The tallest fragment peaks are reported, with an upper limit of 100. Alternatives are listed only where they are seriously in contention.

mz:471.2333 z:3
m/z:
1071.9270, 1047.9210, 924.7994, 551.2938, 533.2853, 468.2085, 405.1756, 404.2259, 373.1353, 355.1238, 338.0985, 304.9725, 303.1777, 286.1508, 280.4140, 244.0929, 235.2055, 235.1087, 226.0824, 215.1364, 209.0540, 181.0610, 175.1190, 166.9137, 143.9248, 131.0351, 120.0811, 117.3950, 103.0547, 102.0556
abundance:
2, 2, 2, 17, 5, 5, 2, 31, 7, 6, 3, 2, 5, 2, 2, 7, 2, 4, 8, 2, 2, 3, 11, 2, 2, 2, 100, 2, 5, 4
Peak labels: y1 +R 175.1190, y2 +Q 303.1777, y3 +T 404.2259, y4 +F 551.2938, b2 +EN 244.0929, b3 +E 373.1353, y2-NH3 286.1508, y4-H2O 533.2853, b2-H2O 226.0824, b3-H2O 355.1238, b4-H2O 468.2085, a1 102.0556, Imm-F 120.0811
Proposed peptides: {"ENELLDFFTQR": "near certain, 99%"}
Modifications: none | Elemental formula: C63H94N16O21 | Error: +0.1 ppm | Intensity explained: 84% | Bond coverage: 6 of 10 | Protein match: Glycine--tRNA ligase beta subunit (glyS, P54381) | Species: Bacillus subtilis | Precursor neutral mass: 1410.678 Da | Stretches of unproven order: E1-N2, L4-F7

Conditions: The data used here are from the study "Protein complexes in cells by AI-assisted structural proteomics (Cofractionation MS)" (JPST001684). organism=Bacillus subtilis subsp. subtilis str. 168. Digestion enzyme: trypsin. Mass spectrometer used: Q Exactive.